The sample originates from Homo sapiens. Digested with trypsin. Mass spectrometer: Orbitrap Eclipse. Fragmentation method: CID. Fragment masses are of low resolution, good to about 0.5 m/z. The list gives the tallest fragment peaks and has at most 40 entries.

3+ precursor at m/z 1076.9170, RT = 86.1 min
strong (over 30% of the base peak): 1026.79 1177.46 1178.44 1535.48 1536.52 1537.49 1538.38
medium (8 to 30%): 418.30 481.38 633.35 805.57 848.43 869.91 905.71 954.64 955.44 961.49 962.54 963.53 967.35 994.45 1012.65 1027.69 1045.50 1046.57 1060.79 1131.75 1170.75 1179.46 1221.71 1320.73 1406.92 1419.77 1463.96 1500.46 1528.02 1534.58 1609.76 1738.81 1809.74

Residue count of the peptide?
It has 23 residues.

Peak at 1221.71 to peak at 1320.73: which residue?
Gap 99.02: valine (V), residue mass 99.07.

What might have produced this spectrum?
[+304.2071]-LTNTNLLFVVAEK[+304.2071]PLC[+57.0215]SQC[+57.0215]EAGR
How sure: 99%
Other possibilities: none found

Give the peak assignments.
418.30 [b(1)] | 481.38 [b(6)++] | 633.35 [b(3)] | 805.57 [y(11)++] | 848.43 [b(5)] | 869.91 [y(12)++] | 905.71 [y(13)++] | 955.44 [y(14)++] | 961.49 [b(6)] | 962.54 [b(6) isotope] | 967.35 [y(8)] | 1026.79 [b(13)++] | 1131.75 [b(15)++] | 1177.46 [y(10)] | 1178.44 [y(10) isotope] | 1221.71 [b(8)] | 1320.73 [b(9)] | 1419.77 [b(10)] | 1463.96 [b(20)++] | 1528.02 [b(22)++] | 1609.76 [y(11)] | 1738.81 [y(12)] | 1809.74 [y(13)]

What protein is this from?
Voltage-dependent calcium channel subunit alpha-2/delta-2 (CACNA2D2, Q9NY47), residues 1047 to 1069.

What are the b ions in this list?
b1, b3, b5, b6, b8, b9, b10, b13, b15, b20 and b22.

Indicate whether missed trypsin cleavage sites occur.
No missed sites.

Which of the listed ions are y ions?
y8, y10, y11, y12, y13 and y14.